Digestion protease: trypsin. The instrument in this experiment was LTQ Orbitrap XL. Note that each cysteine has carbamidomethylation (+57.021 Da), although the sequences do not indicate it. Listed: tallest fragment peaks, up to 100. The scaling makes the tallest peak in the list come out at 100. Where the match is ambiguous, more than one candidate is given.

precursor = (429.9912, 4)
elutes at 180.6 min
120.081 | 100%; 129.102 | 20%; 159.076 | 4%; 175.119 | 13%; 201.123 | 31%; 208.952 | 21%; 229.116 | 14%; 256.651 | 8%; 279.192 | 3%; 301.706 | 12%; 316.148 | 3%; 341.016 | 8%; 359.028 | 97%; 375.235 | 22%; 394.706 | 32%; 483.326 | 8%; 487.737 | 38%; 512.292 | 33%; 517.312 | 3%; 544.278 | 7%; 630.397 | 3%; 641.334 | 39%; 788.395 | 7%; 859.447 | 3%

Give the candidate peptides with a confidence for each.
1) LKQLFLDAFEHSLR (high, 99%)

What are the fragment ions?
120.081 immonium F | 175.119 y1 | 201.123 internal-SL | 229.116 internal-LD | 256.651 y4++ | 375.235 y3 | 394.706 y6++ | 483.326 b4 | 487.737 y8++ | 512.292 y4 | 517.312 internal-KQLF | 544.278 y9++ | 630.397 b5 | 641.334 y5 | 788.395 y6 | 859.447 y7